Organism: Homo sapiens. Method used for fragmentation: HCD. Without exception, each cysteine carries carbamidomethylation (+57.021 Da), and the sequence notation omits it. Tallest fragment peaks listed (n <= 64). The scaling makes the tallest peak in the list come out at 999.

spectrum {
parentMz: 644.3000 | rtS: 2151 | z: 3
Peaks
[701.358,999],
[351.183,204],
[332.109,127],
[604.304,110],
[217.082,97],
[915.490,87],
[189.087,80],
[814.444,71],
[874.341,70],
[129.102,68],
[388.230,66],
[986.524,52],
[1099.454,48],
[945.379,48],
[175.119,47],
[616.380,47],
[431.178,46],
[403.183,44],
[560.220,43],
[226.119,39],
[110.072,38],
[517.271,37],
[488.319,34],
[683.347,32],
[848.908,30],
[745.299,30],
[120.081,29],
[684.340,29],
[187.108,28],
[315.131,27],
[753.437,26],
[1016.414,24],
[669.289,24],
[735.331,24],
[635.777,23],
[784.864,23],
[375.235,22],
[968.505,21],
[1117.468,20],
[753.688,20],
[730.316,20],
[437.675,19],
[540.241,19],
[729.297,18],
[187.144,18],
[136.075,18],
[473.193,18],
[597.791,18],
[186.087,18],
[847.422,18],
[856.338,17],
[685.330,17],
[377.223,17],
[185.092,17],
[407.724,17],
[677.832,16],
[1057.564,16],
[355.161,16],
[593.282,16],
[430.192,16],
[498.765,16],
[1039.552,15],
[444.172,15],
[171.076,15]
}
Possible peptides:
#1 SEDVEGQEAATLPSEGGVR, probability 90%
Modifications: none; Chemical formula: C78H127N23O34; Monoisotopic mass: 1929.8916 Da; Protein: CD2 antigen cytoplasmic tail-binding protein 2 (CD2BP2, O95400); Species: Homo sapiens
Peak labels: y7 (701.358), y7++ (351.183), b3 (332.109), y6 (604.304), b2 (217.082), y9 (915.490), a2 (189.087), y8 (814.444), b8 (874.341), y4 (388.230), y10 (986.524), b11-H2O (1099.454), b9 (945.379), y1 (175.119), b4 (431.178), a4 (403.183), b5 (560.220), y5 (517.271), y7-H2O (683.347), y17-H2O++ (848.908), b7 (745.299), int EGQ (315.131), b10 (1016.414), b11 (1117.468), int GQ (186.087), b8-H2O (856.338), int PS (185.092), y8++ (407.724), y14-NH3++ (677.832), y11 (1057.564), y11-H2O (1039.552), int EGQE (444.172)